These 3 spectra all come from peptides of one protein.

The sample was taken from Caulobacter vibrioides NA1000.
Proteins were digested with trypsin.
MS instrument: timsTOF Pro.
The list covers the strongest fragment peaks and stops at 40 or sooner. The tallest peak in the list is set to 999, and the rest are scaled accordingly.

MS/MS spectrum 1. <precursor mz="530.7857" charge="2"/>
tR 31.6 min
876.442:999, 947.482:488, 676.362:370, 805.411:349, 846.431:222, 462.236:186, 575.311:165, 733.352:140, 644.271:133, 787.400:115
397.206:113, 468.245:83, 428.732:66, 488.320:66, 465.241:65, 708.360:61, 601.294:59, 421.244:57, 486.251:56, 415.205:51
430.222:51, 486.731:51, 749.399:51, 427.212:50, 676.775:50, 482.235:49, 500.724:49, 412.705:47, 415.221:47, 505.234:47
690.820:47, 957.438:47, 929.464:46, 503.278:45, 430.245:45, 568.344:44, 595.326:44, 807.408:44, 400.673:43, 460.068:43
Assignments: 462.236 -> y3, 575.311 -> y4, 676.362 -> y5, 805.411 -> y6, 876.442 -> y7, 947.482 -> y8, 486.251 -> b5, 787.400 -> y6-18, 430.222 -> y7-17^2, 929.464 -> y8-18, 465.241 -> y8-18^2, 468.245 -> b5-18
Top candidate: LAAETIWEK
Confidence: 99%

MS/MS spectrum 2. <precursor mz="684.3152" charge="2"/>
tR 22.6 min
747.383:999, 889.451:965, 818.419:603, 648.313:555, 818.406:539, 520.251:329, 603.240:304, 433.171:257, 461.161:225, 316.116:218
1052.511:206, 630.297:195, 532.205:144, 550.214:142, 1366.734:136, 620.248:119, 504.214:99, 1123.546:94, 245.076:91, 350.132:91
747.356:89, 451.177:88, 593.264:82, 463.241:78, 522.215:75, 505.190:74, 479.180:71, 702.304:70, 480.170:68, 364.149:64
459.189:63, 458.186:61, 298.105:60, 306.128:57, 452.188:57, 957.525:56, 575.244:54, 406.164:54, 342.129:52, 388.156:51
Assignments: 463.241 -> y4, 520.251 -> y5, 648.313 -> y6, 747.383 -> y7, 818.419 -> y8, 889.451 -> y9, 1052.511 -> y10, 1123.546 -> y11, 245.076 -> b2, 316.116 -> b3, 479.180 -> b4, 550.214 -> b5, 298.105 -> b3-18, 461.161 -> b4-18, 532.205 -> b5-18, 603.240 -> b6-18, 702.304 -> b7-18, 350.132 -> internal DAY
Top candidate: EDAYAAVQGNAMK
Confidence: 99%

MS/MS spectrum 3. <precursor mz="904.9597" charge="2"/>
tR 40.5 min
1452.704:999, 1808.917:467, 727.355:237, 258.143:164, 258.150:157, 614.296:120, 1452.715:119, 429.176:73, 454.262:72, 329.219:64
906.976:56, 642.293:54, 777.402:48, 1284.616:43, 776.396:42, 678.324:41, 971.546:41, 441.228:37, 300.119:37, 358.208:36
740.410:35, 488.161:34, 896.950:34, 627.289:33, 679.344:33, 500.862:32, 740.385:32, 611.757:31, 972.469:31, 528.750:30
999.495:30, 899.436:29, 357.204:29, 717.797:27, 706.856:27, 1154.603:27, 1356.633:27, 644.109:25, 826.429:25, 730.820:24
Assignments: 441.228 -> y3, 627.289 -> y4, 740.385 -> y5, 1284.616 -> y10, 678.324 -> y11^2, 1452.704 -> y12, 776.396 -> y13^2, 258.143 -> b3, 454.262 -> b5, 899.436 -> b9, 1808.917 -> precursor, 642.293 -> internal PAMENV
Top candidate: SAVVPAMENVALWHER
Confidence: 99%

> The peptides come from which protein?
Adenylosuccinate lyase (CCNA_02572, A0A0H3CCG5).

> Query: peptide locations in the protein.
LAAETIWEK (43-51), SAVVPAMENVALWHER (289-304), EDAYAAVQGNAMK (372-384).

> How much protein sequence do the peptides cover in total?
38 of 436 residues, which is 9%.